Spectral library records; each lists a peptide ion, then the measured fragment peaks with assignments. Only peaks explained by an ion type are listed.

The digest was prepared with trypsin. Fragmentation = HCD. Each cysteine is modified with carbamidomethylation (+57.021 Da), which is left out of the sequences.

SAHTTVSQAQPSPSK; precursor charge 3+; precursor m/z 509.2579
157.10 : 7 y3-H2O++
167.08 : 6 int. PS-H2O
185.09 : 8 int. PS
198.09 : 5 int. SQ-H2O
200.10 : 16 int. QA
203.10 : 4 int. TT
216.10 : 13 int. SQ
216.13 : 7 y2-H2O
234.14 : 12 y2
239.11 : 6 int. HT
258.14 : 20 y5++
278.12 : 4 b3-H2O
296.13 : 12 b3
313.17 : 4 y6-H2O++
313.19 : 6 y3-H2O
331.20 : 55 y3
333.66 : 4 b7-H2O++
357.69 : 3 y7++
379.17 : 3 b4-H2O
397.18 : 7 b4
397.69 : 11 b8-H2O++
400.22 : 3 y4-H2O
406.70 : 16 b8++
418.23 : 15 y4
433.21 : 9 b9-H2O++
442.22 : 25 b9++
480.22 : 16 b5-H2O
497.27 : 11 y5-H2O
498.23 : 9 b5
503.25 : 4 p-H2O+++
506.25 : 8 b10++
515.28 : 100 y5
579.29 : 24 b6-H2O
597.30 : 15 b6
625.33 : 8 y6-H2O
626.31 : 21 y6-NH3
643.34 : 11 y6
666.32 : 15 b7-H2O
684.33 : 8 b7
714.38 : 19 y7
794.38 : 9 b8-H2O
812.39 : 16 b8
883.43 : 14 b9
1011.48 : 5 b10
Confidence: 0.99